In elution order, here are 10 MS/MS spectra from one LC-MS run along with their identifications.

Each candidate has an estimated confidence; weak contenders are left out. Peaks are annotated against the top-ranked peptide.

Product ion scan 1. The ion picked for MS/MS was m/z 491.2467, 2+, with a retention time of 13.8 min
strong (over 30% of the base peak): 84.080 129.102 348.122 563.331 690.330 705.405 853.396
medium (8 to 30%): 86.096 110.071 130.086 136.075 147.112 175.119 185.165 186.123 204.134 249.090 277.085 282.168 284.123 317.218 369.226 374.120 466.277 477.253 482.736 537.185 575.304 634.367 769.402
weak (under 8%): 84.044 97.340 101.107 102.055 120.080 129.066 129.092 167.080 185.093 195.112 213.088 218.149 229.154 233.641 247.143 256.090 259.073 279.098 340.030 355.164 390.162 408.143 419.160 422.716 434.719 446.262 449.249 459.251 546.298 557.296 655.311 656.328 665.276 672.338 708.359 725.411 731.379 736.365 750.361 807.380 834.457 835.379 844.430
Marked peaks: 175.12 is y1 +R, 369.23 is y3 +PP, 466.28 is y4 +P, 233.64 is y4(2+), 563.33 is y5 +P, 282.17 is y5(2+), 634.37 is y6 +A, 705.41 is y7 +A, 277.09 is b2 +M[+15.9949]E, 348.12 is b3 +A, 419.16 is b4 +A, 449.25 is y4-17, 546.30 is y5-17, 213.09 is b2-64, 259.07 is b2-18, 284.12 is b3-64, 355.16 is b4-64, 249.09 is a2, 482.74 is precursor-17(2+), 84.04 is E-18 immonium, 102.06 is E immonium
Rank 1: M[+15.9949]EAAPPPPR
Match confidence: high
Theoretical neutral mass: 980.4750 Da | Protein match: Uncharacterized protein (TGME49_235340, S8EWI7) | Residues whose order the peaks leave open: M1-E2

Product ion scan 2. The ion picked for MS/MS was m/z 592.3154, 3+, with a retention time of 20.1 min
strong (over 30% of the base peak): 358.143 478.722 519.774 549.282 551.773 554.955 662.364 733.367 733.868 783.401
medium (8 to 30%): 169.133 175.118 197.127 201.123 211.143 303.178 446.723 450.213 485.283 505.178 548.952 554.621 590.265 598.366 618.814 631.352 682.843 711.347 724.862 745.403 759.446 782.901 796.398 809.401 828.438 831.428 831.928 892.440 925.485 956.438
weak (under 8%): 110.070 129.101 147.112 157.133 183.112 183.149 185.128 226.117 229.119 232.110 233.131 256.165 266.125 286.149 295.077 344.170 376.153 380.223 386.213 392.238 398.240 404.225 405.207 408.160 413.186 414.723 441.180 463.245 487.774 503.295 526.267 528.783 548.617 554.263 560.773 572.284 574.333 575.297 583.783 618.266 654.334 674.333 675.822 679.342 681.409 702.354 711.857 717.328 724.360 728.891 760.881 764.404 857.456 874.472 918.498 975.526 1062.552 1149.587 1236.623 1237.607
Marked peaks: 175.12 is y1 +R, 303.18 is y2 +Q, 404.23 is y3 +T, 503.30 is y4 +V, 574.33 is y5 +A, 631.35 is y6 +G, 759.45 is y7 +K, 380.22 is y7(2+), 874.47 is y8 +D, 975.53 is y9 +T, 1062.55 is y10 +S, 1149.59 is y11 +S, 575.30 is y11(2+), 1236.62 is y12 +S, 618.81 is y12(2+), 654.33 is y13(2+) +A, 682.84 is y14(2+) +G, 733.37 is y15(2+) +T, 782.90 is y16(2+) +V, 831.43 is y17(2+) +P, 554.62 is y17(3+), 211.14 is b2 +IP, 286.15 is y2-17, 386.21 is y3-18, 485.28 is y4-18, 857.46 is y8-17, 674.33 is y14-17(2+), 724.36 is y15-18(2+), 724.86 is y15-17(2+), 183.15 is a2, 554.96 is y17(3+) 13C, 733.87 is y15(2+) 13C, 783.40 is y16(2+) 13C, 831.93 is y17(2+) 13C
Rank 1: IPVTGASSSTDKGAVTQR
Match confidence: high
Theoretical neutral mass: 1773.9221 Da | Protein match: Thrombospondin type 1 domain-containing protein (TGRH88_065850, A0A7J6JXE5) | Residues whose order the peaks leave open: none

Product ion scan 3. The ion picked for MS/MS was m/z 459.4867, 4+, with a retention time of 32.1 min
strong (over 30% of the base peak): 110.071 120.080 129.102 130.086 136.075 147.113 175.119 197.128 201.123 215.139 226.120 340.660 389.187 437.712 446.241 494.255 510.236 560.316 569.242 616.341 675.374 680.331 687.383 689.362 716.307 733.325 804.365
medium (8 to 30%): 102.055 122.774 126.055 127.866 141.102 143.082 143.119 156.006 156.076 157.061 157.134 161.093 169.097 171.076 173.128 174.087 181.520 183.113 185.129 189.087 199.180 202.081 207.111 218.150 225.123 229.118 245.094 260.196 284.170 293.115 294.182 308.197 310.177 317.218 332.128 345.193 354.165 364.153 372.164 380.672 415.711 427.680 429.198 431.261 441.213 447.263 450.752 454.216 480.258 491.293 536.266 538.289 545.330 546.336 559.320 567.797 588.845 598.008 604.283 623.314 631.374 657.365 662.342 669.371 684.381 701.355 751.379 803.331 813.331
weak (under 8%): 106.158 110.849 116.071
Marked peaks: 175.12 is y1 +R, 510.24 is y4 +TM[+15.9949]S, 623.31 is y5 +L, 751.38 is y7 +AG, 340.66 is b6(2+), 389.19 is b7(2+) +P, 437.71 is b8(2+) +P, 494.26 is b9(2+) +L, 559.32 is y5-64, 616.34 is y6-64, 687.38 is y7-64, 415.71 is y8-18(2+), 226.12 is b2-18, 380.67 is b7-17(2+), 429.20 is b8-17(2+), 110.07 is H immonium
Rank 1: KDHQGNPPLPAGLTM[+15.9949]SR
Match confidence: high
Theoretical neutral mass: 1833.9156 Da | Protein match: Eukaryotic translation initiation factor 3 subunit E (TGME49_273520, A0A125YQR2) | Residues whose order the peaks leave open: K1-N6, A11-G12, T14-S16

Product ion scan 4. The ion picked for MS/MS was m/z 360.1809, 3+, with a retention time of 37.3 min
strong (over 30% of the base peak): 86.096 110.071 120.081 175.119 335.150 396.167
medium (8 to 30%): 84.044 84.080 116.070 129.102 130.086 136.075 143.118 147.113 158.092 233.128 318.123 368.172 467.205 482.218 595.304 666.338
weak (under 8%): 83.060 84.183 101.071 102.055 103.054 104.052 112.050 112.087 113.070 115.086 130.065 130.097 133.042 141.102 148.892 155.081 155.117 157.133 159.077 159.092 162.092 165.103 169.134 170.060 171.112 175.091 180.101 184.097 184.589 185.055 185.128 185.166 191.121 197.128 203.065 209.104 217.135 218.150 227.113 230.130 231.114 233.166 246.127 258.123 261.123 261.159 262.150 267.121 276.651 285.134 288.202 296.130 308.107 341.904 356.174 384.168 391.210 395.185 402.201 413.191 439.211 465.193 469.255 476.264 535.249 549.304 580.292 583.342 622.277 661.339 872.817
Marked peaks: 175.12 is y1 +R, 335.15 is y2 +C[+57.0215], 482.22 is y3 +F, 595.30 is y4 +L, 666.34 is y5 +A, 402.20 is y6(2+) +H, 413.19 is b3 +QFH, 158.09 is y1-17, 318.12 is y2-17, 465.19 is y3-17, 258.12 is b2-18, 395.19 is b3-18, 396.17 is b3-17, 467.21 is b4-17, 580.29 is b5-17, 101.07 is a1, 157.13 is internal-AL-28, 185.13 is internal-AL, 209.10 is internal-HA, 233.17 is internal-LF-28, 261.16 is internal-LF, 285.13 is internal-FH, 308.11 is internal-FC[+57.0215], 356.17 is internal-FHA, 469.26 is internal-FHAL, 84.04 is Q-17 immonium, 86.10 is L/I immonium, 110.07 is H immonium, 112.09 is R-17 immonium, 120.08 is F immonium, 133.04 is C(cam) immonium
Rank 1: QFHALFC[+57.0215]R
Match confidence: high
Theoretical neutral mass: 1077.5178 Da | Protein match: DnaJ domain-containing protein (TGME49_203380, S8GNH8) | Residues whose order the peaks leave open: Q1-F2

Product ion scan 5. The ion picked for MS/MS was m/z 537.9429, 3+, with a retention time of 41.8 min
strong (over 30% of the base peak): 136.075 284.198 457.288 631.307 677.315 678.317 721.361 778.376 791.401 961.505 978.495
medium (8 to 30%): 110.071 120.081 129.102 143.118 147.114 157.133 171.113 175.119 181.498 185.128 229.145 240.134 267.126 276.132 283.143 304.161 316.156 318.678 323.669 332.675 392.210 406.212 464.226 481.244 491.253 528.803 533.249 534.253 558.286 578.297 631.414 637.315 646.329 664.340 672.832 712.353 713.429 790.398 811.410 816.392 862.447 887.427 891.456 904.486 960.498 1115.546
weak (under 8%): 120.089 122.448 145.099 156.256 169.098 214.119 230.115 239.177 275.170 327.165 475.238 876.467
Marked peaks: 175.12 is y1 +R, 304.16 is y2 +E, 534.25 is y4 +TE, 631.31 is y5 +P, 316.16 is y5(2+), 778.38 is y6 +F, 891.46 is y7 +L, 978.50 is y8 +S, 1115.55 is y9 +H, 558.29 is y9(2+), 637.32 is y11(2+) +AS, 672.83 is y12(2+) +A, 171.11 is b2 +VA, 721.36 is b8, 491.25 is b10(2+) +LF, 481.24 is y8-17(2+), 712.35 is y13-18(2+), 143.12 is a2, 230.12 is internal-AAS, 240.13 is internal-APA, 327.17 is internal-PAAS, 464.23 is internal-PAASH, 110.07 is H immonium, 120.08 is F immonium
Rank 1: VAPAASHSLFPTEER
Match confidence: high
Theoretical neutral mass: 1610.8053 Da | Protein match: Uncharacterized protein (TGME49_203780, S8GE26) | Residues whose order the peaks leave open: V1-A2, A5-S6, T12-E13
Further peaks fit a co-eluting peptide: LGLLGESEQK (2+), giving 147.11 is y1, 275.17 is y2, 284.20 is b3, 677.32 is y6, 790.40 is y7, 960.50 is y9

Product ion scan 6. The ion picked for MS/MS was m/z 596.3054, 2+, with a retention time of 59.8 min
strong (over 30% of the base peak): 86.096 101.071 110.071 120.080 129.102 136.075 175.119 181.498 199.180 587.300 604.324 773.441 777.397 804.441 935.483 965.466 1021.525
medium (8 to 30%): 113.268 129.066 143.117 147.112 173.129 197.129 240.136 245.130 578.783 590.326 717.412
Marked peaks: 175.12 is y1 +R, 604.32 is y5, 717.41 is y6 +L, 804.44 is y7 +S, 935.48 is y8 +M, 101.07 is a1, 587.30 is precursor-18(2+), 86.10 is L/I immonium
Rank 1: QQMSLC[+57.0215]GVLR
Match confidence: high
Theoretical neutral mass: 1190.5900 Da | Protein match: RSC6/BAF60A-like with A SWIB domain, related protein (TGME49_248120, S8G9L3) | Residues whose order the peaks leave open: C6-L9

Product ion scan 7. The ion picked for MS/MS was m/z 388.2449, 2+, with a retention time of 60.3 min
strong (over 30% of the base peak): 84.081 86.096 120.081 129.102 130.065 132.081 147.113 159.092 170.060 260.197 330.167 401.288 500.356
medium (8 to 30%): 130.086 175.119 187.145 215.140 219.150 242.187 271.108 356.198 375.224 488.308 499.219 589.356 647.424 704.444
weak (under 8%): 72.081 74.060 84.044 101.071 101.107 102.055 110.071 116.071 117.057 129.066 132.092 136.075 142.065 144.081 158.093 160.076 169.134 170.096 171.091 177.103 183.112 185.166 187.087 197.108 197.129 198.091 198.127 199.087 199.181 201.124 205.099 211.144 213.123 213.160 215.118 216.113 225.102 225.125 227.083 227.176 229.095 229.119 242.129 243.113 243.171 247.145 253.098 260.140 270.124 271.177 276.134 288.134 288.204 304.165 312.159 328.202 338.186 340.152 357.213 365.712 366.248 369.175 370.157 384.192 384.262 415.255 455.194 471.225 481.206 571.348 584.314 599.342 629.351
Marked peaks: 175.12 is y1 +R, 288.20 is y2 +L, 401.29 is y3 +L, 500.36 is y4 +V, 647.42 is y5 +F, 704.44 is y6 +G, 129.07 is b2 +AG, 276.13 is b3 +F, 158.09 is y1-17, 271.18 is y2-17, 384.26 is y3-17, 101.07 is a2, 304.17 is internal-GFV, 72.08 is V immonium, 86.10 is L/I immonium, 120.08 is F immonium
Rank 1: AGFVLLR
Match confidence: high
Theoretical neutral mass: 774.4752 Da | Protein match: Proteasome/cyclosome repeat-containing protein (TGME49_263060, S8F830) | Residues whose order the peaks leave open: none

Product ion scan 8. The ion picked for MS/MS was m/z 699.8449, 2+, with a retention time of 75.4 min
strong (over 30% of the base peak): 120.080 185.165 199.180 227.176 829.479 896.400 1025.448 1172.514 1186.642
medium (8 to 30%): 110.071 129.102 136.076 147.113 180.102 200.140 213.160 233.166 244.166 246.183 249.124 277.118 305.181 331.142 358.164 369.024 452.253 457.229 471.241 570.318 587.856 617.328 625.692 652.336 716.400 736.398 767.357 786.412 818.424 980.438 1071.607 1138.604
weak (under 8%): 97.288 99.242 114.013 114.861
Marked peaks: 147.11 is y1 +K, 305.18 is y3 +SA, 452.25 is y4 +F, 652.34 is y6 +AE, 767.36 is y7 +D, 896.40 is y8 +E, 1025.45 is y9 +E, 1172.51 is y10 +F, 227.18 is b2 +LL, 129.10 is y1-18, 200.14 is y2-18, 199.18 is a2, 249.12 is internal-FE-28, 277.12 is internal-FE, 120.08 is F immonium
Rank 1: LLFEEDAEFSAK
Match confidence: high
Theoretical neutral mass: 1397.6715 Da | Protein match: peptidylprolyl isomerase (TGME49_285850, S8F5H8) | Residues whose order the peaks leave open: A7-E8, S10-A11
Further peaks fit a co-eluting peptide: IVDEILVNAADVK (2+), giving 213.16 is b2, 246.18 is y2, 457.23 is b4, 570.32 is b5, 617.33 is y6, 716.40 is y7, 829.48 is y8, 1071.61 is y10

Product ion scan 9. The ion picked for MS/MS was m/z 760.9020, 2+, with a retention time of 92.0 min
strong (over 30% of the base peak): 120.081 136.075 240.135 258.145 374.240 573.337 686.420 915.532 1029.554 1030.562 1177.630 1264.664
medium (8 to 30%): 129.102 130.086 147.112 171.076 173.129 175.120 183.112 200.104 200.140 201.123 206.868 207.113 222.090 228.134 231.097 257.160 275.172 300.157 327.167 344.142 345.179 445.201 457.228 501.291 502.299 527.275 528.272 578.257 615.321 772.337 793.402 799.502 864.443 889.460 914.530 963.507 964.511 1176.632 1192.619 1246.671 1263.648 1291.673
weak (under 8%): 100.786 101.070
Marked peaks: 147.11 is y1 +K, 275.17 is y2 +Q, 374.24 is y3 +V, 502.30 is y4 +Q, 573.34 is y5 +A, 686.42 is y6 +I, 799.50 is y7 +L, 914.53 is y8 +D, 1029.55 is y9 +D, 1176.63 is y10 +F, 1263.65 is y11 +S, 258.15 is b3 +GSL, 345.18 is b4 +S, 129.10 is y1-18, 130.09 is y1-17, 257.16 is y2-18, 240.14 is b3-18, 327.17 is b4-18, 457.23 is internal-DDLI, 101.07 is Q immonium, 120.08 is F immonium
Rank 1: GSLSFDDLIAQVQK
Match confidence: high
Theoretical neutral mass: 1519.7882 Da | Protein match: KH domain protein (TGME49_280370, S8GMW2) | Residues whose order the peaks leave open: G1-L3

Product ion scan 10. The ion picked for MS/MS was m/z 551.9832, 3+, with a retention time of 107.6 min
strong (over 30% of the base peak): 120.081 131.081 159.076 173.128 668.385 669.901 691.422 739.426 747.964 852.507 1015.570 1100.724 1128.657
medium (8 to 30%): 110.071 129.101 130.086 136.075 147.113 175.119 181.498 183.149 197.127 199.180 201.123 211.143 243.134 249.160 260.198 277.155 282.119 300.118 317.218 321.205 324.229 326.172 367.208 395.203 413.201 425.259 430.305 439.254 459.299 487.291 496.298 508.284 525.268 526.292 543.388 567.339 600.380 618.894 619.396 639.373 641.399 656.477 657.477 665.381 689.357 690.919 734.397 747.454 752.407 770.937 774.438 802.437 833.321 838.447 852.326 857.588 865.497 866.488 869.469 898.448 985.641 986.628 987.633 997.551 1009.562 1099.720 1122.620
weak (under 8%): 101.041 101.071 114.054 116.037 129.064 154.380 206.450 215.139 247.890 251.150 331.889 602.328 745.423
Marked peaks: 175.12 is y1 +R, 425.26 is y3 +LH, 496.30 is y4 +A, 567.34 is y5 +A, 668.39 is y6 +T, 739.43 is y7 +A, 852.51 is y8 +L, 1015.57 is y9 +Y, 508.28 is y9(2+), 1128.66 is y10 +L, 669.90 is y12(2+) +PL, 770.94 is y14(2+) +SD, 201.12 is b2 +IS, 413.20 is b4 +DP, 526.29 is b5 +L, 639.37 is b6 +L, 802.44 is b7 +Y, 997.55 is y9-18, 173.13 is a2, 774.44 is a7, 300.12 is internal-SDP, 324.23 is internal-PLL, 326.17 is internal-DPL, 439.25 is internal-DPLL, 487.29 is internal-PLLY, 600.38 is internal-PLLYL, 110.07 is H immonium, 136.08 is Y immonium
Rank 1: ISDPLLYLATAALHR
Match confidence: high
Theoretical neutral mass: 1652.9250 Da | Protein match: RAP domain-containing protein (TGME49_229340, S8F6G1) | Residues whose order the peaks leave open: L13-H14

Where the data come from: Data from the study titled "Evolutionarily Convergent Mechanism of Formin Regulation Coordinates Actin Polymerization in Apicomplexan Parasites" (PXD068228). Biological source: Toxoplasma gondii ME49. The study asks how formin 1 (FRM1) in Toxoplasma gondii is positioned at the parasite apex and regulated during the switch from intracellular replication to motility. Proteins bound to beads, likely co-purifying with FRM1, were identified by mass spectrometry; this revealed a complex with a protein methyltransferase. Protein cleavage by trypsin. Instrument: Orbitrap Eclipse.